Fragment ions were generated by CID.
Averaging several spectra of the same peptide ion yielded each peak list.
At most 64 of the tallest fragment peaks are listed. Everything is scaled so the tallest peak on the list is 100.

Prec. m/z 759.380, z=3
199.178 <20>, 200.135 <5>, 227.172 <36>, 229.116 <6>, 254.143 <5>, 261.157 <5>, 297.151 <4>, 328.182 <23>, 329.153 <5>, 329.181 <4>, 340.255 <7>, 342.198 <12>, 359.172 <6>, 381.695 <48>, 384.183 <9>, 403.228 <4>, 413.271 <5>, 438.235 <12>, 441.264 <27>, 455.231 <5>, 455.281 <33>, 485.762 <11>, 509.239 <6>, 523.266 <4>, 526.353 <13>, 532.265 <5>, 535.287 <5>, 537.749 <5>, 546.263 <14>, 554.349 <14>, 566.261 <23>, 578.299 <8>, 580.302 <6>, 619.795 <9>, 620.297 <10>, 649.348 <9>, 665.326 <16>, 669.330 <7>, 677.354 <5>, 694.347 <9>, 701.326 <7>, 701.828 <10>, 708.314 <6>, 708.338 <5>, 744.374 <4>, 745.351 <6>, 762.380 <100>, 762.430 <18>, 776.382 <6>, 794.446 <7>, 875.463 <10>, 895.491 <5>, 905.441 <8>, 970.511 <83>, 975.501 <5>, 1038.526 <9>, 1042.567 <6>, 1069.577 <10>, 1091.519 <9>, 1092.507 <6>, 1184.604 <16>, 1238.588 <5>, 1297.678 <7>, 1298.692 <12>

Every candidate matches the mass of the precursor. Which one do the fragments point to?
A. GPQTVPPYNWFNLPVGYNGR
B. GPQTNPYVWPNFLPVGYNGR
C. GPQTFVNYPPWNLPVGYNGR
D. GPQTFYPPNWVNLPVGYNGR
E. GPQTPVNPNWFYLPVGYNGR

E (GPQTPVNPNWFYLPVGYNGR). Matched b and y fragment ions: 10 for A, 8 for B, 9 for C, 9 for D and 14 for E.

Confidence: 99%
Ion assignments: y7 (762.380), y7++ (381.695), y5 (566.261), y6 (665.326), y8++ (438.235), y8 (875.463), b4 (384.183), b7 (694.347), y9 (1038.526), b10 (1091.519), b9 (905.441), y7-NH3 (745.351), b10 isotope (1092.507), b6 (580.302), internal PNWFY (708.314), y4 (509.239), internal PVG (254.143), b11 (1238.588), internal PVNPNW (708.338), y3-NH3 (329.153)